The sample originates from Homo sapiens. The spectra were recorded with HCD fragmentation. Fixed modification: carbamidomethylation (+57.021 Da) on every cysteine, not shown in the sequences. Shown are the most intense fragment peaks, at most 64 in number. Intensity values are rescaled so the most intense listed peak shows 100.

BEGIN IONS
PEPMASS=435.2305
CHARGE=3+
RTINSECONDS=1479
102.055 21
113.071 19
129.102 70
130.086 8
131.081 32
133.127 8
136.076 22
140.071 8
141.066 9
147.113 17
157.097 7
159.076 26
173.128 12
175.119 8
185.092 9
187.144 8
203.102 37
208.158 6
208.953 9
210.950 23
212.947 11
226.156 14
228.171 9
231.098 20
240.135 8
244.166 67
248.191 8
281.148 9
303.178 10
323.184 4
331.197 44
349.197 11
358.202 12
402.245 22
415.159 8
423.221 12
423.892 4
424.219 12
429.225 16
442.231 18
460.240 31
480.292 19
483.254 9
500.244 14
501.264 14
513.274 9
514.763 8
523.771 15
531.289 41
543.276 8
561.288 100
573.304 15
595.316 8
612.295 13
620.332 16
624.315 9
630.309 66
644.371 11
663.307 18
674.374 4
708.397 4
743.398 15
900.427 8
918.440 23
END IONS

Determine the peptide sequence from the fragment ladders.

In neutral form, the 3+ precursor at m/z 435.2305 has a mass of 1302.670 Da.

Stepping through the y ions from the C-terminus, beginning from water plus a proton (19.018):
y1 147.113: +128.095 = K
y2 244.166: +97.053 = P
y3 331.197: +87.031 = S
y4 460.240: +129.043 = E
y5 561.288: +101.048 = T
y6 674.374: +113.086 = L/I
y8 918.440: +244.066 = a gap that may be D + E (this step gives no order)
MH+ minus the last y ion: 385.24 = a gap of unknown composition

We read the b series from the N-terminus, starting from a proton (1.007):
b2 159.076: +158.069 = a gap that may be A + S, or G + T (this step gives no order)
b 501.264: +342.188 = a gap that may be R + W (this step gives no order)
b 630.309: +129.045 = E
b 743.398: +113.089 = L/I

Given the precursor mass, the b ion at 159.076 and the y ion at 918.440 break bonds that are 227.17 apart: a gap that may be K + V (this step gives no order)
Given the precursor mass, the b ion at 501.264 and the y ion at 918.440 break bonds that are 115.02 apart: D

That gives <gap 158.069><gap 227.17>DELTESPK; these steps do not settle the rest. Read L as L or I.

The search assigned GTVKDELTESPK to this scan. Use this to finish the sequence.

GT weighs 158.069, for the gap of 158.069.
VK weighs 227.163, for the gap of 227.17.
Calculated mass 1302.667 Da; observed 1302.670 Da.

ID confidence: firm
Assignments:
  102.055 imm E
  129.102 y1-H2O
  130.086 y1-NH3
  131.081 a2
  141.066 b2-H2O
  147.113 y1
  157.097 y3-H2O^2
  159.076 b2
  185.092 internal SP
  203.102 internal TE-CO
  226.156 y2-H2O
  228.171 internal VK
  231.098 internal TE
  240.135 b3-H2O
  244.166 y2
  281.148 y5^2
  331.197 y3
  429.225 precursor-H2O^3
  442.231 y4-H2O
  460.240 y4
  483.254 b5-H2O
  501.264 b5
  514.763 y9-H2O^2
  523.771 y9^2
  543.276 y5-H2O
  561.288 y5
  573.304 y10^2
  612.295 b6-H2O
  630.309 b6
  674.374 y6
  743.398 b7
  900.427 y8-H2O
  918.440 y8